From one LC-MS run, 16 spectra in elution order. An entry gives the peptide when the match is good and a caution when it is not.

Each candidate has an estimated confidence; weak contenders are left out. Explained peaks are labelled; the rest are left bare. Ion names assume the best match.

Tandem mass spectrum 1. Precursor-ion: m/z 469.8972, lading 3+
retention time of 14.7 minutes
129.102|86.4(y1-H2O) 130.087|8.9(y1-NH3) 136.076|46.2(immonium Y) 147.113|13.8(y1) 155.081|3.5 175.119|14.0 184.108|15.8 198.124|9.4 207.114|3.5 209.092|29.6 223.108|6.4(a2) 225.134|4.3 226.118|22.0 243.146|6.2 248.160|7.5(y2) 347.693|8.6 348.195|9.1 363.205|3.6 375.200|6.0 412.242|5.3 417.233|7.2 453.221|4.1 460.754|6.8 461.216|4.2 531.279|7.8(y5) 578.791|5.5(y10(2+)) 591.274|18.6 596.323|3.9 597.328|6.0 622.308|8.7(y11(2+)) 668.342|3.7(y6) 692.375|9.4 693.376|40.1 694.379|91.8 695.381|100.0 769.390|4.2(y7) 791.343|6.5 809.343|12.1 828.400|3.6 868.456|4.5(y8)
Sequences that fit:
* YSC(cam)KVTHGPETK selected as M+1: 98%
Theoretical neutral mass: 1405.6660 Da
Intensity explained: 31%
Protein's organism: Dicentrarchus labrax

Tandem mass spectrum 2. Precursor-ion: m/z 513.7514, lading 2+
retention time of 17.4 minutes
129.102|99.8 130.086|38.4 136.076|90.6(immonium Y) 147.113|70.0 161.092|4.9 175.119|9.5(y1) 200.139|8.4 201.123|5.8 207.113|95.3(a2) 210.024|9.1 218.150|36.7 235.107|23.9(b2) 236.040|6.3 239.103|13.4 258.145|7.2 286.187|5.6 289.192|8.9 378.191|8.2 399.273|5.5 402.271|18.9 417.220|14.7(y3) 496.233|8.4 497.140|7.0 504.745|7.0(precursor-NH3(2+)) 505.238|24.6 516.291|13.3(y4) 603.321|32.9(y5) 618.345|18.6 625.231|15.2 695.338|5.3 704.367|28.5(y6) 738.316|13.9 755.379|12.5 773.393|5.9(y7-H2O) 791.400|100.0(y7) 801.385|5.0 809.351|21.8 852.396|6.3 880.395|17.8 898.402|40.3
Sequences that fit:
* AYSTSVQNR selected as M+1: 90%
Theoretical neutral mass: 1024.4938 Da
Intensity explained: 44%

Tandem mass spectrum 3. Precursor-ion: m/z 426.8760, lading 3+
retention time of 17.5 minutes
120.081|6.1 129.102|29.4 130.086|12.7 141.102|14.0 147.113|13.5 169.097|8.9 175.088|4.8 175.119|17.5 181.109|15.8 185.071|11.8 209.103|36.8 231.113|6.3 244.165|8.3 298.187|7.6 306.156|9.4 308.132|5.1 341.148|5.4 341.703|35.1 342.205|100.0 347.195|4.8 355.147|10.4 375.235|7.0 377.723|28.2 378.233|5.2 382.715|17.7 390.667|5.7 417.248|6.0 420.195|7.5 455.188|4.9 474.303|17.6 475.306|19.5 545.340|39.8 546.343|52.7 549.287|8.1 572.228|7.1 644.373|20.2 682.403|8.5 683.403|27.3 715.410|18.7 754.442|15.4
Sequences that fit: no confident match

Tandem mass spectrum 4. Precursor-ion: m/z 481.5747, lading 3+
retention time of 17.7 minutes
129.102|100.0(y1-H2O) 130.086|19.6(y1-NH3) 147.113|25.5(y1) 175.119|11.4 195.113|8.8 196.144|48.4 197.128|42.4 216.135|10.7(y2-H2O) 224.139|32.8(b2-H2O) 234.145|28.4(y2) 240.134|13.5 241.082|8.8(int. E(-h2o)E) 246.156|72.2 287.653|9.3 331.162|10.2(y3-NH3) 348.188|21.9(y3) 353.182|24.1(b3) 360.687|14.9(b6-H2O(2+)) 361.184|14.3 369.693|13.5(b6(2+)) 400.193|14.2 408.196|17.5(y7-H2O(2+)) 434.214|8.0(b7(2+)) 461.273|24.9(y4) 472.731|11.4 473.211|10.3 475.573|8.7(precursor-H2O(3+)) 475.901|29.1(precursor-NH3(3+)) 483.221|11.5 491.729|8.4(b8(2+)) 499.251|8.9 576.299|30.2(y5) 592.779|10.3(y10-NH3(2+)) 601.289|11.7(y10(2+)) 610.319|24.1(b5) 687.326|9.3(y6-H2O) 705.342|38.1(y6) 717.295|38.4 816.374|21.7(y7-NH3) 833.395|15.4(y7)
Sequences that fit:
* QLE(-h2o)EKQEDLNSK: 75%
* QLEE(-h2o)KQEDLNSK: 15%
Same sequence; the site is what is uncertain.
Protein's organism: Dicentrarchus labrax

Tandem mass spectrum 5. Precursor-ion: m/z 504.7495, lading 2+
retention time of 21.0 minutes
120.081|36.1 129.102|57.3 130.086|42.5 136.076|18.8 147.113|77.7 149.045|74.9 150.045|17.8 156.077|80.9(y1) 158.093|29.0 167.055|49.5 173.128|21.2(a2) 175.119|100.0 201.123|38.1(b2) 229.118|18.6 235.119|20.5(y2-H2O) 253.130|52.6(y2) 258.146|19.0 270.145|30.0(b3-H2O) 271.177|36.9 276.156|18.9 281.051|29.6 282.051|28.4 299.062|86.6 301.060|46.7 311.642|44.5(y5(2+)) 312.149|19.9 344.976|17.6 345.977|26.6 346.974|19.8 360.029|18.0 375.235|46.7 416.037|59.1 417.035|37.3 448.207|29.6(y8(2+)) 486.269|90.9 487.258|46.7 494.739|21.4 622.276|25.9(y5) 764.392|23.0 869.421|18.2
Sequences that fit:
* LSSVHMTPH: 99%
Theoretical neutral mass: 1007.4859 Da
Precursor mass error: -1.4 ppm
Intensity explained: 22%
Protein's organism: Dicentrarchus labrax
Cleavage: one end was not made by the enzyme

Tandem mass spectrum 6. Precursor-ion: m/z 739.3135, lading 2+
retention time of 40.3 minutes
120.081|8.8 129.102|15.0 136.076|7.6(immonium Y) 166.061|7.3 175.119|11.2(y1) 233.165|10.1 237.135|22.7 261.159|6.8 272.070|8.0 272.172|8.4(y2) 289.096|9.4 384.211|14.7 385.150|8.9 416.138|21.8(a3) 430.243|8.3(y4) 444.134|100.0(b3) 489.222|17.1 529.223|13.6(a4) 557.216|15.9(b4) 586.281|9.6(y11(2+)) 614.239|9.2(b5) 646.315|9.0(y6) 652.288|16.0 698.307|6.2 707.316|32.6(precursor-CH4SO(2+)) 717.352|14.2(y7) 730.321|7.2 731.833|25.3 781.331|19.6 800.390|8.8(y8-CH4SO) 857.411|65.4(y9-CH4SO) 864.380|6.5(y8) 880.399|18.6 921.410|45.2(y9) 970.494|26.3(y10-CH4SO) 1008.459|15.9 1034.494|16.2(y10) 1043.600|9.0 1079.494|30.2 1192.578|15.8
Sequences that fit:
* C(pyrocam)YHIGM(ox)ASESAPR: 75%

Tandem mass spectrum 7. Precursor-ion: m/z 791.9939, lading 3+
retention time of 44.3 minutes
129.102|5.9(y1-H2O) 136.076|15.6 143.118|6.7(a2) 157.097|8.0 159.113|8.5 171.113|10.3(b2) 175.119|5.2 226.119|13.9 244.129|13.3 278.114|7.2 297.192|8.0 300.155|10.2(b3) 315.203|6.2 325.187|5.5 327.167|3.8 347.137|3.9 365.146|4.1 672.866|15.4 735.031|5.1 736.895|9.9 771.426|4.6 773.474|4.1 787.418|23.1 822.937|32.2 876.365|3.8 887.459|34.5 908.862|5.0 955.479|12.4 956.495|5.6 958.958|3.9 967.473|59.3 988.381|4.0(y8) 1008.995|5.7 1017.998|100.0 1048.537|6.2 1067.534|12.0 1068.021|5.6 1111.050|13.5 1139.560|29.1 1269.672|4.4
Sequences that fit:
* VAEVC(cam)PDC(cam)SSPIAM(ox)DNAEVQK with a calcium ion in place of two protons (+37.947 Da); the site is not settled: 25%

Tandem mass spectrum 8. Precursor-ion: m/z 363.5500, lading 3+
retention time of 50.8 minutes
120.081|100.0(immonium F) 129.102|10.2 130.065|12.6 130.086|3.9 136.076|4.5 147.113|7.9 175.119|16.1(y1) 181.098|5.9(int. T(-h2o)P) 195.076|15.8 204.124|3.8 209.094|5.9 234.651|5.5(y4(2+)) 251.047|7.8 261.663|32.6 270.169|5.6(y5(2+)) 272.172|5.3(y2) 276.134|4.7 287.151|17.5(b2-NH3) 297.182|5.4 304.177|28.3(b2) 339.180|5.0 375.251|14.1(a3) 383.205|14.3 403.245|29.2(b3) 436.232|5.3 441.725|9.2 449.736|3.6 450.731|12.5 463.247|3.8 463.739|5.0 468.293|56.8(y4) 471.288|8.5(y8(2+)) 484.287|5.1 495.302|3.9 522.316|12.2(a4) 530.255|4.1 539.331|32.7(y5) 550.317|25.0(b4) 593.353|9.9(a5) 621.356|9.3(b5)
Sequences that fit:
* FRVFALT(-h2o)PR: 90%
Theoretical neutral mass: 1087.6291 Da
Precursor mass error: -0.8 ppm
Intensity explained: 67%
Protein's organism: Dicentrarchus labrax

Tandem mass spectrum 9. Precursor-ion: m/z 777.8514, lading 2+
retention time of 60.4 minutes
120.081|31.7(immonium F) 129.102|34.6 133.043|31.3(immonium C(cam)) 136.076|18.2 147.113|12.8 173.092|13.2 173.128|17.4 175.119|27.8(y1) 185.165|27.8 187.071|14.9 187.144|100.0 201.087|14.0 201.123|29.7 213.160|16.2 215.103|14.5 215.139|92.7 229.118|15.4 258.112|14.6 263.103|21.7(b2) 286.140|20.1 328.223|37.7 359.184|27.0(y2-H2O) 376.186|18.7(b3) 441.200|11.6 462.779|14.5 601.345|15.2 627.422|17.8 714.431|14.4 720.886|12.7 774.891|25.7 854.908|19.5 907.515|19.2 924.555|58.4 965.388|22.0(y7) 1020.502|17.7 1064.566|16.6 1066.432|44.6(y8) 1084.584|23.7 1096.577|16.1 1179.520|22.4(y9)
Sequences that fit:
* FDILTC(cam)NEGQW(ox)R: 35%

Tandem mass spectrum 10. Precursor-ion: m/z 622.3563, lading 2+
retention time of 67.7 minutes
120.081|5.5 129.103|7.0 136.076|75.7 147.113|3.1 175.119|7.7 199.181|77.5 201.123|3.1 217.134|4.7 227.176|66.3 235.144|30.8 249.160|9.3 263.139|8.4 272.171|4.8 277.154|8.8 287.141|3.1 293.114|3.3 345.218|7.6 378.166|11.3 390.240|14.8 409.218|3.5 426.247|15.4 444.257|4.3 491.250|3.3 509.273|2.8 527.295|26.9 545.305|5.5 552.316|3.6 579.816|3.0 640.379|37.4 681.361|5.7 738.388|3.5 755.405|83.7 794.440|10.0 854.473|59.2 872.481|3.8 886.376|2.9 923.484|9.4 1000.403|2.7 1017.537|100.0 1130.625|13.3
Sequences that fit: unknown

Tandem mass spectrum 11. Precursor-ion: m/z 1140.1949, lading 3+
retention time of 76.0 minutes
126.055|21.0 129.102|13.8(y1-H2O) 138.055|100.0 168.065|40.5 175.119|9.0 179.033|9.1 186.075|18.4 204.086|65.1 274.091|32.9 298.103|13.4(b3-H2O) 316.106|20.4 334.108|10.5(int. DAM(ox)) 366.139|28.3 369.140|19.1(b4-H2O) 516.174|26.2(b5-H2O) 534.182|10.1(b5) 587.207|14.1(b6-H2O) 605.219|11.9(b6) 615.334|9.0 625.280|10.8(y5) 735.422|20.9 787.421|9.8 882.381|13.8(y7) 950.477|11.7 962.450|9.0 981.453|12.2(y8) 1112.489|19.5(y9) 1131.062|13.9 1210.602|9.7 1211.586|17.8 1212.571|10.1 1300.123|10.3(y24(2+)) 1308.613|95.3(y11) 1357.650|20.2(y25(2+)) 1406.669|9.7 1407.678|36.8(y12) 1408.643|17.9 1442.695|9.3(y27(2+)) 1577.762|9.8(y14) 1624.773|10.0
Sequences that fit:
* EADAM(ox)AVDGGQVYTAGKC(cam)GLVPVMVEQYDEAK selected as M+1: 90%
Theoretical neutral mass: 3416.5574 Da
Intensity explained: 42%

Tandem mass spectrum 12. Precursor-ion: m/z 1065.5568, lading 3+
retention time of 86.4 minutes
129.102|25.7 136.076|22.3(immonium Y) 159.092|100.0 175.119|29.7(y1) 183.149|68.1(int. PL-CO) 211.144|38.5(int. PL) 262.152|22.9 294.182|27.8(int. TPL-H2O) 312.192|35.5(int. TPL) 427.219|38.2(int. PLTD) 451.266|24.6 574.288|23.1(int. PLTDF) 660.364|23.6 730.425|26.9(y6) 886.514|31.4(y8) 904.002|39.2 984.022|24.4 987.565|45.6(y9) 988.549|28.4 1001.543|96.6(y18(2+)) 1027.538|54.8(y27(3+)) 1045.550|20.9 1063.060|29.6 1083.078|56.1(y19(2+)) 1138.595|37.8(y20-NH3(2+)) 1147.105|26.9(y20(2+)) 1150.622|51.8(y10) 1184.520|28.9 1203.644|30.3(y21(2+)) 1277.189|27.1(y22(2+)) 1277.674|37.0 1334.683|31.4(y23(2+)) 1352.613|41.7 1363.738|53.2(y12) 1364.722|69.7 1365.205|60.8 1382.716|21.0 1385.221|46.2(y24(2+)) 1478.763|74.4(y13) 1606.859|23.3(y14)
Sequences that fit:
* GGTPLTDFIQYPAVQKN(deam)NVYTGVSQIQVR: 65%
* GGTPLTDFIQYPAVQKNN(deam)VYTGVSQIQVR: 30%
Same sequence; the site is what is uncertain.
Protein's organism: Dicentrarchus labrax

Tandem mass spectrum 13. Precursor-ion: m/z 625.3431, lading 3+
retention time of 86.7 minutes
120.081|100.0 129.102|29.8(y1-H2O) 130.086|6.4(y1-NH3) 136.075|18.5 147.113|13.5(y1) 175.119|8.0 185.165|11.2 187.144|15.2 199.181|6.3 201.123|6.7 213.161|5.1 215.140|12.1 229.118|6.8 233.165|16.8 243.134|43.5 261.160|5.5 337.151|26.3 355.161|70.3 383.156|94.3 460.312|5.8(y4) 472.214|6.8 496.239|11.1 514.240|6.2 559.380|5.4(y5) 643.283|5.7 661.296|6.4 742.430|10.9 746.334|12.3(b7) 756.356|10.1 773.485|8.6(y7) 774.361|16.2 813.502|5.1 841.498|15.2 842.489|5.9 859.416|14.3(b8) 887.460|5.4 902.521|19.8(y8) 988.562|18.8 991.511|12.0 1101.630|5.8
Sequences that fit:
* VKN(deam)SNSDLIEDVVTLVK: 45%
* VKNSN(deam)SDLIEDVVTLVK: 40%
Same sequence; the site is what is uncertain.
Protein's organism: Dicentrarchus labrax

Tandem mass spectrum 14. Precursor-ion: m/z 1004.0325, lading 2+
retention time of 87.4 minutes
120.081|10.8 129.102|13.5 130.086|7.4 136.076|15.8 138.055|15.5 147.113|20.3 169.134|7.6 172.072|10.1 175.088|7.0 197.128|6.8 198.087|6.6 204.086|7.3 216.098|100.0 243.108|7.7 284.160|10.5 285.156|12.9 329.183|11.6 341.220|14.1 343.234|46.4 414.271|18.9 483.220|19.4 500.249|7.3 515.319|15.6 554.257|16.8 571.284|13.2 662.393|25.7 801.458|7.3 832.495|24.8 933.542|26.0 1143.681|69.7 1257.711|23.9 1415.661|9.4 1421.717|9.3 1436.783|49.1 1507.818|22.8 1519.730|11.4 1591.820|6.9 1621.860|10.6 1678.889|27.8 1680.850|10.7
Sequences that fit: no peptide assigned

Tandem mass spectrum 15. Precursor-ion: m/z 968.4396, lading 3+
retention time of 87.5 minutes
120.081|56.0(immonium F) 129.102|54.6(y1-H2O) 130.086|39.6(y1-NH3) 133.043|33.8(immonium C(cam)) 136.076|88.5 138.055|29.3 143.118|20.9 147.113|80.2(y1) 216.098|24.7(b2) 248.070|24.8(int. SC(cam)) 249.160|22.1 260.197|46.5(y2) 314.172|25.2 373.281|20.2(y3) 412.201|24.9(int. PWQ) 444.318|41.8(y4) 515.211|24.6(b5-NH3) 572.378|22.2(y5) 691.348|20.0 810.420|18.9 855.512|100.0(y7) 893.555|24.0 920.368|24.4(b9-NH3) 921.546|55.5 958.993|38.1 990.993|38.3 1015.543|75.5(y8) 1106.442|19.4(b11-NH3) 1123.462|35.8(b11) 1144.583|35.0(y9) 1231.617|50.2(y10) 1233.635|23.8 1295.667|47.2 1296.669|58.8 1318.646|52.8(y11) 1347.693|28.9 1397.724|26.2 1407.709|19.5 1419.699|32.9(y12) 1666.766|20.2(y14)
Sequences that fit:
* QSTNTGSNFEGLSC(cam)TSSEC(cam)PWQALLK selected as M+1: 99%
Theoretical neutral mass: 2901.2909 Da
Intensity explained: 62%
Protein's organism: Dicentrarchus labrax

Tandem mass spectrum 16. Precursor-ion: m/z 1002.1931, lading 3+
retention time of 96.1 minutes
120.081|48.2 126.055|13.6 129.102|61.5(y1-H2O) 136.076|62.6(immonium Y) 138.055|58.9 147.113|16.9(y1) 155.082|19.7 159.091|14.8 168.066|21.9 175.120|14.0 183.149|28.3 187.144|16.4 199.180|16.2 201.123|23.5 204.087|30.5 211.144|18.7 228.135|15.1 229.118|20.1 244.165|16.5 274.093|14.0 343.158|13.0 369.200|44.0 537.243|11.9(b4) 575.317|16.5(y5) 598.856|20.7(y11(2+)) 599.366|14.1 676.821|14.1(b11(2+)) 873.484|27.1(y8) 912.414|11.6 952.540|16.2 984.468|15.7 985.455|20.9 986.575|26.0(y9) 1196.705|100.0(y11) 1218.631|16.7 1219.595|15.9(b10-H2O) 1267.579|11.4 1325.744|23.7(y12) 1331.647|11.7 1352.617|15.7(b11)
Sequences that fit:
* YMKNPEM(ox)ITIDINVEPIINAINTNVK selected as M+1: 80%

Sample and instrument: Species sampled: Dicentrarchus labrax. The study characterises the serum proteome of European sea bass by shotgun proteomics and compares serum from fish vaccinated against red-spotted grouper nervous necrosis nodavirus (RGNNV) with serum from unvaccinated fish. Sample details: material: blood serum. Enzyme: trypsin. Spectrometer: Orbitrap Exploris 480.